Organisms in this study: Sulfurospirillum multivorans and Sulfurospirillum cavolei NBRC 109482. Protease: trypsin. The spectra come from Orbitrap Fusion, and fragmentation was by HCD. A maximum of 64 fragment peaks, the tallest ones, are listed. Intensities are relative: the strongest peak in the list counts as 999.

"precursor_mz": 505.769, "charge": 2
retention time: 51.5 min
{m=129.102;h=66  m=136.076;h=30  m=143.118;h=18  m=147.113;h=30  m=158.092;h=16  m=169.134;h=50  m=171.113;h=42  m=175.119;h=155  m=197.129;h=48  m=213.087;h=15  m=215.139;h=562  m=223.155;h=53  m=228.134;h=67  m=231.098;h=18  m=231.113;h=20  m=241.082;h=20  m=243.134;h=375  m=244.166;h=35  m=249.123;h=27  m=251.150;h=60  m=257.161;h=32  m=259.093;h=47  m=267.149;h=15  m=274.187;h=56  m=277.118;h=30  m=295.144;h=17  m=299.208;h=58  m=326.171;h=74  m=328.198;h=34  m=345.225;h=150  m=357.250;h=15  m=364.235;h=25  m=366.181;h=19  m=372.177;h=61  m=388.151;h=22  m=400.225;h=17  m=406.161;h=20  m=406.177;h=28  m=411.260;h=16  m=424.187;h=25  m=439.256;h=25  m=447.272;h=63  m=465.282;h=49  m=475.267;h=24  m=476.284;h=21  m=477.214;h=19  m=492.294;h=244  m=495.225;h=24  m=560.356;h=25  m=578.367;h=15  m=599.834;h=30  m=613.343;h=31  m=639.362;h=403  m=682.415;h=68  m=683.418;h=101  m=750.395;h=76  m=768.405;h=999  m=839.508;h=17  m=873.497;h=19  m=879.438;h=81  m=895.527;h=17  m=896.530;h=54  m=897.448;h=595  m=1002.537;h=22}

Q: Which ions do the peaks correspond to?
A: y1-NH3+ (158.092), y1+ (175.119), a2+ (215.139), int(EE-CO) (231.098), int(EE-H2O) (241.082), b2+ (243.134), int(EF-CO) (249.123), y2-NH3+ (257.161), int(EE) (259.093), int(FF-CO) (267.149), y2+ (274.187), int(EF) (277.118), int(FF) (295.144), y3-NH3+ (328.198), y3+ (345.225), int(FFA) (366.181), b3+ (372.177), int(EEF-H2O) (388.151), int(EEF) (406.161), int(EFF-H2O) (406.177), int(EFF) (424.187), y4-NH3+ (475.267), y4+ (492.294), int(EFFA) (495.225), y5+ (639.362), y6-H2O+ (750.395), y6+ (768.405), y7-H2O+ (879.438), y7+ (897.448)

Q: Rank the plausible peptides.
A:
* IEEFFAVR: confident, 99%
Probable second peptide in the scan: IGGVPLDLPK (2+, m/z 504.81): y1+ (147.113), b2+ (171.113), b3+ (228.134), y2+ (244.166), y3+ (357.250), y6+ (682.415), y9+ (895.527)